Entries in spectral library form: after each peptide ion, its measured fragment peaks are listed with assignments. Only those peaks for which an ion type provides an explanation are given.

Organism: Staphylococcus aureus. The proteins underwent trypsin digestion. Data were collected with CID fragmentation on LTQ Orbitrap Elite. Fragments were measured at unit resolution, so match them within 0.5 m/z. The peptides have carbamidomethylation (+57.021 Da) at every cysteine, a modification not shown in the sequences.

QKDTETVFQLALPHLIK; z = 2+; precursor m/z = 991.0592
510.42[14] = y4
590.51[23] = y5-NH3 or y10²⁺
607.43[100] = y5
608.54[18] = y5 iso1
720.62[49] = y6
721.60[13] = y6 iso1
784.51[15] = b7-H2O
785.47[16] = b7-NH3
791.67[37] = y7
792.66[18] = y7 iso1
802.52[15] = b7
861.77[20] = b15²⁺
904.79[22] = y8
905.80[16] = y8 iso1
982.07[55] = precursor-H2O²⁺
1032.79[27] = y9
1059.60[11] = b9-H2O
1172.75[16] = b10-H2O
1179.85[80] = y10
1180.85[42] = y10 iso1
1244.65[16] = b11-NH3
1245.84[14] = b11-NH3 iso1
1261.72[22] = b11
1262.82[13] = b11 iso1
1278.89[23] = y11
1356.85[23] = b12-H2O
1357.81[44] = b12-NH3
1358.93[14] = b12-NH3 iso1
1374.91[41] = b12
1375.85[12] = b12 iso1
1380.03[11] = y12
Match probability: 99%

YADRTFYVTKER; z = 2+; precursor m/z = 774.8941
506.23[4] = b4
516.32[2] = y4-NH3
533.39[6] = y4
589.32[2] = b5-H2O
591.70[17] = y9-H2O²⁺
600.53[100] = y9²⁺
632.49[4] = y5
633.45[2] = y5 iso1
765.77[41] = precursor-H2O²⁺
795.59[4] = y6
796.52[2] = y6 iso1
917.51[6] = b7
942.65[8] = y7
943.69[5] = y7 iso1
1016.64[7] = b8
1017.55[4] = b8 iso1
1025.61[4] = y8-H2O
1043.68[17] = y8
1044.60[6] = y8 iso1
1117.71[4] = b9
1245.69[8] = b10
1246.76[6] = b10 iso1
1356.77[3] = b11-H2O
1357.80[5] = b11-NH3
1374.73[16] = b11
1375.80[7] = b11 iso1
Match probability: 99%

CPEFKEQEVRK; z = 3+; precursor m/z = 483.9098
258.09[4] = b2
321.43[20] = y5-H2O²⁺
387.18[5] = b3
394.94[7] = y6²⁺
402.36[7] = y3
403.34[2] = y3 iso1
435.43[53] = b10³⁺
459.02[13] = y7²⁺
478.03[100] = precursor-H2O³⁺
531.42[11] = y4
532.46[50] = y8²⁺
588.09[27] = y9-H2O²⁺
597.13[34] = y9²⁺
645.52[20] = y10²⁺
659.45[7] = y5
660.50[2] = y5 iso1
662.39[5] = b5
791.48[2] = b6
1048.44[2] = b8
Match probability: 99%

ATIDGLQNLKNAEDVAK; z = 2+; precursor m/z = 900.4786
317.29[6] = y3
432.30[11] = y4
433.36[3] = y4 iso1
553.46[6] = b6-H2O
632.48[10] = y6
681.43[6] = b7-H2O
700.48[100] = y13²⁺
742.51[17] = b14²⁺
746.45[40] = y7
747.45[4] = y7 iso1
758.14[18] = y14²⁺
814.61[17] = y15²⁺
856.22[12] = y16-H2O²⁺
857.50[4] = y8-NH3
874.51[29] = y8
875.60[8] = y8 iso1
908.61[6] = b9-H2O
926.66[9] = b9
987.56[13] = y9
988.59[5] = y9 iso1
1054.67[6] = b10
1083.64[10] = y10-H2O
1101.70[37] = y10
1102.69[8] = y10 iso1
1168.80[7] = b11
1212.70[16] = y11-NH3
1213.61[3] = y11-NH3 iso1
1229.76[19] = y11
1230.81[5] = y11 iso1
1239.76[6] = b12
1368.95[11] = b13
1369.78[7] = b13 iso1
1399.80[9] = y13
1400.92[4] = y13 iso1
1483.88[16] = b14
1484.86[12] = b14 iso1
1514.96[6] = y14
1554.96[4] = a15
1583.01[6] = b15
1583.99[4] = b15 iso1
1653.99[6] = b16
1654.96[5] = b16 iso1
Match probability: 99%